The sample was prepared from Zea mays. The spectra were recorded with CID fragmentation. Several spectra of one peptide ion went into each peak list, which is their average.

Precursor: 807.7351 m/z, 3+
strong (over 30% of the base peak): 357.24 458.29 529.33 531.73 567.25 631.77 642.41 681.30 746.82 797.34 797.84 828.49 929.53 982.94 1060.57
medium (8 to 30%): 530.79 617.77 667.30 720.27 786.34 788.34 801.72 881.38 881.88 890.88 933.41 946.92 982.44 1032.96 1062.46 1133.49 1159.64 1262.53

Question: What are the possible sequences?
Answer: WRPGSDSFEAEVMTWLATPLK (confidence 99%)

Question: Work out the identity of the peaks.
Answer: 357.24 [y_3]; 458.29 [y_4]; 529.33 [y_5]; 530.79 [y_9^2]; 531.73 [b_9^2]; 567.25 [b_10^2]; 631.77 [b_11^2]; 642.41 [y_6]; 681.30 [b_12^2]; 746.82 [b_13^2]; 786.34 [b_7]; 788.34 [b_14-18^2]; 797.34 [b_14^2]; 797.84 [b_14^2 13C]; 801.72 [p-18^3]; 828.49 [y_7]; 881.38 [b_15-18^2]; 881.88 [b_15-17^2]; 929.53 [y_8]; 933.41 [b_8]; 946.92 [b_16^2]; 982.44 [b_17^2]; 982.94 [b_17^2 13C]; 1032.96 [b_18^2]; 1060.57 [y_9]; 1062.46 [b_9]; 1133.49 [b_10]; 1159.64 [y_10]; 1262.53 [b_11]

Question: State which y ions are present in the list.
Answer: y3, y4, y5, y6, y7, y8, y9 and y10.

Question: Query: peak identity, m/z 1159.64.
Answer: The signal at m/z 1159.64 corresponds to y_10, namely the last 10 residues (VMTWLATPLK), charge 1+.

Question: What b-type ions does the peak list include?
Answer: b7, b8, b9, b10, b11, b12, b13, b14, b16, b17 and b18.